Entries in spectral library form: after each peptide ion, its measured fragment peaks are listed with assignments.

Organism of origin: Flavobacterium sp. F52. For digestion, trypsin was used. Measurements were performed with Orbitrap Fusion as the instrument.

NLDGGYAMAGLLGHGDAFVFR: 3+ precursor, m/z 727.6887
242.150=4.7 = int(AGL)
272.174=5.1
282.184=11.2
300.193=15.2
318.176=5.6
326.133=6.0 = b3-NH3
343.163=8.9 = b3
393.139=4.9 = int(DGGY)
412.255=4.3
427.247=4.5
476.237=6.7
488.213=4.7
500.252=5.4
518.221=5.3
520.288=7.8
559.784=9.5 = y10++
577.794=8.0
639.355=8.0 = y5
644.844=11.4 = y12++
666.247=6.3
671.399=4.5
678.348=4.3
680.360=22.5 = y13++
693.001=4.9
706.368=8.8
707.368=11.0
707.373=9.4
716.332=5.3
718.380=5.4
718.884=6.8
722.017=13.1 = precursor-NH3+++
722.670=6.3
723.049=5.0
745.878=27.3 = y14++
781.400=24.0 = y15++
792.400=5.5
811.402=22.7 = y7
817.398=4.5
849.420=22.6
850.423=35.0
862.929=19.9 = y16++
883.441=12.2
891.438=5.6 = y17++
891.940=13.1
914.990=4.9
915.499=22.9
919.945=29.5 = y18++
930.485=6.4
948.462=10.9 = y8
977.465=71.5 = y19++
977.964=100.0 = y19++ isotope
982.458=7.9
997.492=10.2
998.488=11.7
1005.482=30.0 = y9
1029.549=4.9
1038.999=14.6
1053.508=9.6
1054.511=39.5
1055.516=66.1
1118.572=11.8 = y10
1153.582=10.7
1154.578=12.1
1288.676=4.5 = y12
Est. probability: 0.99

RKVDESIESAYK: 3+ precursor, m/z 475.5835
227.159=9.4
250.151=9.6 = b4++
271.121=11.0
310.178=14.0 = y2
314.673=10.8 = b5++
335.197=11.3
335.679=17.5
340.180=19.2
344.192=10.7
347.199=21.8
349.206=11.4
358.185=13.1 = b6++
369.703=10.0
397.229=10.1
400.734=28.5
453.163=11.2
457.723=16.9
462.232=9.4
462.593=13.9
463.569=11.4
466.223=10.2
466.687=10.3
466.726=18.5
467.219=12.3
468.240=23.7 = y4
469.576=65.4 = precursor-H2O+++
472.265=10.2
479.755=9.5
484.262=12.6
485.256=16.2
489.267=40.6
499.296=36.3 = b4
502.258=35.2
522.761=14.8 = b9++
523.269=13.0
573.329=13.4
579.268=11.9 = y5-H2O
582.263=20.1
586.327=13.1
597.287=100.0 = y5
600.340=11.6 = a5
603.306=34.8
625.820=9.4 = y11-H2O++
628.335=35.3 = b5
631.300=17.0 = b11-NH3++
635.823=11.4
636.333=91.9
657.315=13.0
684.366=9.6
697.358=34.1 = b6-H2O
702.375=89.2
710.367=29.0 = y6
715.370=55.5 = b6
724.330=9.6
747.372=23.7
755.362=15.2
764.392=48.3
797.408=27.2 = y7
803.419=59.8
831.434=10.5
832.422=18.3
844.393=18.6
865.381=16.6
879.415=11.4
Est. probability: 0.99